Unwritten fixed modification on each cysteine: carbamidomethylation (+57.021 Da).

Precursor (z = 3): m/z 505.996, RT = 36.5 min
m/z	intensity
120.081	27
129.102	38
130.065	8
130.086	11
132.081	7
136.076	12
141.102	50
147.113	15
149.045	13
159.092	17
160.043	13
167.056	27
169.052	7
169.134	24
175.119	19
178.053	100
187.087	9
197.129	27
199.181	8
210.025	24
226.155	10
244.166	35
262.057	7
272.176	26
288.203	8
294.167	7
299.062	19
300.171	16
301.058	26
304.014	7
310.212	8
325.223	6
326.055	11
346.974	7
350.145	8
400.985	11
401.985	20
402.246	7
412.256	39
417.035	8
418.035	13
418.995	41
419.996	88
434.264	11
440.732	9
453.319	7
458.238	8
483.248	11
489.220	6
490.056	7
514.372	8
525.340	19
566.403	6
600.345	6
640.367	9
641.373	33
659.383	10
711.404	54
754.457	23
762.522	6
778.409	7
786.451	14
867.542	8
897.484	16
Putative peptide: KKPVPVLLGS(-h2o)LLNR, very low, 35%
Neutral mass: 1514.966 Da
Explained peaks:
129.102  b2++
175.119  y1
325.223  b6++
402.246  y3
453.319  b4
641.373  y6
754.457  y7
762.522  b7
867.542  y8

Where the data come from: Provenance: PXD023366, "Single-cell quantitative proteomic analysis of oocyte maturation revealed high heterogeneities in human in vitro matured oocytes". In terms of species, the sample is from Homo sapiens. Sample details: material: oocyte (single cell); time: germinal vesicle stage; treatment: none (immature). Proteolysis was carried out with trypsin. MS/MS on Q Exactive HF, fragmentation by HCD.